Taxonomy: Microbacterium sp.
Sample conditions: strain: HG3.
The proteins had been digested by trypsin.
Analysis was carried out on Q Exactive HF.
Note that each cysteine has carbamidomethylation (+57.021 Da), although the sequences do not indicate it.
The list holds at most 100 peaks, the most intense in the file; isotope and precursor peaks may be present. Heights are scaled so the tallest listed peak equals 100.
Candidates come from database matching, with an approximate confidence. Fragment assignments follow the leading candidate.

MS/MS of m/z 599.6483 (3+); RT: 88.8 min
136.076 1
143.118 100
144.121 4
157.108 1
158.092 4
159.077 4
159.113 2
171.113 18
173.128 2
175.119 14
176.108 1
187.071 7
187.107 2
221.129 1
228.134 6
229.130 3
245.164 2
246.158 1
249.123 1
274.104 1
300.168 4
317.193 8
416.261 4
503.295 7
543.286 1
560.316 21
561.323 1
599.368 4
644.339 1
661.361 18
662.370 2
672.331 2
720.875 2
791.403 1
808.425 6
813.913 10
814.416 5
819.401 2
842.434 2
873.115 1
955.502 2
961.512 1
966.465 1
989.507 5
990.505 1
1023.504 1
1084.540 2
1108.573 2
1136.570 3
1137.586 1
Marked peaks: 175.119 [y1], 246.158 [y2], 317.193 [y3], 416.261 [y4], 503.295 [y5], 560.316 [y6], 661.361 [y7], 808.425 [y8], 955.502 [y9], 1084.540 [y10], 720.875 [y13²⁺], 813.913 [y15²⁺], 171.113 [b2], 228.134 [b3], 842.434 [b8], 989.507 [b9], 1136.570 [b10], 157.108 [y1-H2O], 158.092 [y1-NH3], 229.130 [y2-NH3], 300.168 [y3-NH3], 543.286 [y6-NH3], 644.339 [y7-NH3], 791.403 [y8-NH3], 143.118 [a2], 961.512 [a9], 1108.573 [a10], 159.077 [internal TG], 159.113 [internal SV-CO], 187.071 [internal GE], 187.107 [internal SV], 221.129 [internal FT-CO], 249.123 [internal FT], 274.104 [internal GES], 144.121 [a2 isotope], 561.323 [y6 isotope], 662.370 [y7 isotope], 814.416 [y15²⁺ isotope], 990.505 [b9 isotope]
Possible peptides:
  GIGESIREFFTGSVAAR [99%]
Modifications: none; Mass error: +0.8 ppm